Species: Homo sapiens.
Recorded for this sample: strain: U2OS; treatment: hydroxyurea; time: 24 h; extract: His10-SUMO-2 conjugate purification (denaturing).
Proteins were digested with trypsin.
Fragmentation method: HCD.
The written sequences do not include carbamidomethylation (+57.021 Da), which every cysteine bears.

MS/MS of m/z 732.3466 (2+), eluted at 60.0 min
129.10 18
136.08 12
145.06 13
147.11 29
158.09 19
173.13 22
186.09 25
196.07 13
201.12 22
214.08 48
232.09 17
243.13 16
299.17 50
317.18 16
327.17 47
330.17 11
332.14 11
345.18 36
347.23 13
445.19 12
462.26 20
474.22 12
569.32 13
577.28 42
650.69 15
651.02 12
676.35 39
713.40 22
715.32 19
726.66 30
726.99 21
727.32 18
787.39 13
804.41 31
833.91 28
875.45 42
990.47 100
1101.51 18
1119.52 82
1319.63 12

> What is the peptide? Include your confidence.
[+43.0058]-TSLEDAQVDDSIK - 0.99

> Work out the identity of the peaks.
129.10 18 y1-18
136.08 12 none
145.06 13 b1
147.11 29 y1
158.09 19 none
173.13 22 SL-28 internal
186.09 25 none
196.07 13 none
201.12 22 SL internal
214.08 48 b2-18
232.09 17 b2
243.13 16 LE internal
299.17 50 AQV internal
317.18 16 a3
327.17 47 b3-18
330.17 11 y6-17^2
332.14 11 none
345.18 36 b3
347.23 13 y3
445.19 12 SLED internal
462.26 20 y4
474.22 12 b4
569.32 13 none
577.28 42 y5
650.69 15 none
651.02 12 none
676.35 39 y6
713.40 22 none
715.32 19 none
726.66 30 none
726.99 21 none
727.32 18 none
787.39 13 y7-17
804.41 31 y7
833.91 28 none
875.45 42 y8
990.47 100 y9
1101.51 18 y10-18
1119.52 82 y10
1319.63 12 y12

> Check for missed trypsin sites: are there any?
Zero missed sites.

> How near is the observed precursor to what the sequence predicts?
That is an error of -0.1 ppm, since the calculated m/z is 732.3466.